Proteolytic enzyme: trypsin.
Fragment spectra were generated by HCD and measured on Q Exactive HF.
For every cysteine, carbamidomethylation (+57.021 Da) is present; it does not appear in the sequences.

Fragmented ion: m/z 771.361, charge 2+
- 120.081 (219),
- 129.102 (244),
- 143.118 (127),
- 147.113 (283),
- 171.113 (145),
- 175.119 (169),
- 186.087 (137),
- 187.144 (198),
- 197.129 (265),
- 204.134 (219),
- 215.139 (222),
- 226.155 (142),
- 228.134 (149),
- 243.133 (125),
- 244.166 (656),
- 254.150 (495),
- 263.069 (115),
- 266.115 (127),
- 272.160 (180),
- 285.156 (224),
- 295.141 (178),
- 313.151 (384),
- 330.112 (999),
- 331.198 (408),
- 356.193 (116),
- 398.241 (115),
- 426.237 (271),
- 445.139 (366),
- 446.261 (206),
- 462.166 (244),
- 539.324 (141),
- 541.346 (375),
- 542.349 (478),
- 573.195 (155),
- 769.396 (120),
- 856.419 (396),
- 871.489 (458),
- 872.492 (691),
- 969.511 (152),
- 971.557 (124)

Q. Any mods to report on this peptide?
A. Yes, it carries cyclisation to pyroglutamate on the N-terminus and oxidation on M3.

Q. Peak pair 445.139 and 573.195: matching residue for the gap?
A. They sit 128.056 apart, and that matches glutamine (Q) (residue mass 128.059).

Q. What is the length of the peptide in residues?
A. A total of 14 residues.

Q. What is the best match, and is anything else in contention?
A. {"[-17.0265]-QAM[+15.9949]DQISSGFFSPK": "confident, 99%"}

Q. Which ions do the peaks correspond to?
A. 147.113 y1 | 244.166 y2 | 331.198 y3 | 769.396 y7 | 856.419 y8 | 969.511 y9 | 330.112 b3 | 445.139 b4 | 573.195 b5 | 129.102 y1-H2O | 226.155 y2-H2O | 266.115 b3-CH4SO | 462.166 internal AM[+15.9949]DQ | 120.081 F immonium

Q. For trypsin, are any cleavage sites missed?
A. None.